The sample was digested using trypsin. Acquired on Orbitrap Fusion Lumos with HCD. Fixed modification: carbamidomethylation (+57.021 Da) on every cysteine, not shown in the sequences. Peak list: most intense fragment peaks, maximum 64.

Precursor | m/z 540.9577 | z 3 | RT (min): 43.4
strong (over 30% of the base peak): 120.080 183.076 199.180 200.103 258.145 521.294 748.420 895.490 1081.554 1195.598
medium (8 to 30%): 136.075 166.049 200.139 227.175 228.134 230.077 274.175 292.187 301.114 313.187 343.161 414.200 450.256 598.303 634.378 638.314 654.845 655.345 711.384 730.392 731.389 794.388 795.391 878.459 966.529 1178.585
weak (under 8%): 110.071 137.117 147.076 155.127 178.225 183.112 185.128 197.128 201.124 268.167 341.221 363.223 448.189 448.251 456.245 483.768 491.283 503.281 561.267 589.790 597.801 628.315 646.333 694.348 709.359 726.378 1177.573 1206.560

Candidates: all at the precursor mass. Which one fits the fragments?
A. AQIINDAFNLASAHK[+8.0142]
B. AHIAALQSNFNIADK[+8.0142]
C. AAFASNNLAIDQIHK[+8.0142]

Result: A, AQIINDAFNLASAHK[+8.0142].

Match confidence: high
Fragment matches:
- 110.071: H immonium
- 120.080: F immonium
- 137.117: y1-H2O+
- 155.127: y1+
- 183.076: b2-NH3+
- 185.128: internal LA
- 199.180: internal II-CO
- 200.103: b2+
- 200.139: internal IN-CO
- 227.175: internal II
- 228.134: internal IN
- 230.077: internal ND
- 274.175: y2-H2O+
- 292.187: y2+
- 301.114: internal NDA
- 313.187: b3+
- 341.221: internal IIN
- 343.161: internal IND
- 363.223: y3+
- 414.200: internal INDA
- 448.251: y8++
- 450.256: y4+
- 456.245: internal IIND
- 483.768: y9++
- 503.281: y5-H2O+
- 521.294: y5+
- 589.790: y11-NH3++
- 598.303: y11++
- 634.378: y6+
- 638.314: b6-NH3+
- 646.333: y12-NH3++
- 654.845: y12++
- 655.345: b6+
- 709.359: b7-NH3+
- 711.384: y13++
- 726.378: b7+
- 731.389: y7-NH3+
- 748.420: y7+
- 878.459: y8-NH3+
- 895.490: y8+
- 966.529: y9+
- 1081.554: y10+
- 1195.598: y11+